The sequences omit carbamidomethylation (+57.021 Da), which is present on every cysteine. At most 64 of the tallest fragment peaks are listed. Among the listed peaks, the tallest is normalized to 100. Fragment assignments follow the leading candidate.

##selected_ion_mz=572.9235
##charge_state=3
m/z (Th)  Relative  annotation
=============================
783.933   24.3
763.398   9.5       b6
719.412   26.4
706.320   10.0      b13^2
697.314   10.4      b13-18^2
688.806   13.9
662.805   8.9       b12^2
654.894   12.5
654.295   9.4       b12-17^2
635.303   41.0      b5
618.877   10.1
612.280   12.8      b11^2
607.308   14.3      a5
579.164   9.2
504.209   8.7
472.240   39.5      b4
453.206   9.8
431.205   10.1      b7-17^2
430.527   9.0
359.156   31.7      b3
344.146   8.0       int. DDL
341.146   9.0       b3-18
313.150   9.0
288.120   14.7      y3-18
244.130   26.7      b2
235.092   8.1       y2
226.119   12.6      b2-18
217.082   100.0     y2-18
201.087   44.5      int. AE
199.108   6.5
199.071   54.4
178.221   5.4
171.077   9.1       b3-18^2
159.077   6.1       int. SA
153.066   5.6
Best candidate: KDDLYKDSSGNTSAES
Estimated probability: 99%
Alternative assignments: nothing close
Modifications: none
Mass error: +0.0 ppm
Explained intensity: 68%
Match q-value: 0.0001
Order not shown by the fragments: K1-D2, D7-N11, E15-S16

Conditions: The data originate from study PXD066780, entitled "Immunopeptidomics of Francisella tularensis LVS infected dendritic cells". No protease was used to prepare these peptides. Instrument | Q Exactive.